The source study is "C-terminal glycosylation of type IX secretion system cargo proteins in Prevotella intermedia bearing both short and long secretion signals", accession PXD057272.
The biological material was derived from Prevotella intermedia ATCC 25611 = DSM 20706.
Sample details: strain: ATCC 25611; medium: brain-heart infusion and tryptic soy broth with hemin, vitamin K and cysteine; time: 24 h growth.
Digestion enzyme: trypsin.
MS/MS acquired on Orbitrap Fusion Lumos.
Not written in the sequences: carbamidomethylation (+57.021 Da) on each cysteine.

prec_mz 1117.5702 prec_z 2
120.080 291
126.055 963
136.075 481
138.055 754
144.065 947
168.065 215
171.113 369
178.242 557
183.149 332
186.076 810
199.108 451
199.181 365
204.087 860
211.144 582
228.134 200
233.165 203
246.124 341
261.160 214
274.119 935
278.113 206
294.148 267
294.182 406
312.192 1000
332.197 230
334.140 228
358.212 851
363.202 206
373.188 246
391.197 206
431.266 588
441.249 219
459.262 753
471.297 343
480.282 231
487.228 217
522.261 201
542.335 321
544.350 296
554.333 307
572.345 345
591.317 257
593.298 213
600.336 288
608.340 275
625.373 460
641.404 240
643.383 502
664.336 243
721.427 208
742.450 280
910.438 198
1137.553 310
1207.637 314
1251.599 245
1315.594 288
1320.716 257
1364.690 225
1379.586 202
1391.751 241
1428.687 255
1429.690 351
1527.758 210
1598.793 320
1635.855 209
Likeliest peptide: TPLFLAVLNGSFM(+15.99)YAADLM(+15.99)K - high
Mods: oxidation on M13 and oxidation on M19; Molecular formula: C103H160N22O29S2; Calculated mass: 2233.1163 Da; Matched intensity: 49%; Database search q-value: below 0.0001; Measured neutral mass: 2233.126 Da
Annotation: 294.148 [y2], 522.261 [y4], 593.298 [y5], 664.336 [y6], 1379.586 [y12], 199.108 [b2], 312.192 [b3], 459.262 [b4], 572.345 [b5], 643.383 [b6], 742.450 [b7], 600.336 [y6-64], 910.438 [y8-64], 1315.594 [y12-64], 1428.687 [y13-64], 1527.758 [y14-64], 1598.793 [y15-64], 294.182 [b3-18], 441.249 [b4-18], 554.333 [b5-18], 625.373 [b6-18], 171.113 [a2], 431.266 [a4], 544.350 [a5], 332.197 [internal FLA], 358.212 [internal PLF], 471.297 [internal PLFL], 542.335 [internal PLFLA], 641.404 [internal PLFLAV], 120.080 [F immonium], 136.075 [Y immonium], 1429.690 [y13-64 M+1]
Likely co-fragmented peptide: SWVNINEALEADAVIQGYIK (2+, m/z 1117.08): 274.119 [b2], 373.188 [b3], 480.282 [y4], 487.228 [b4], 608.340 [y5], 721.427 [y6]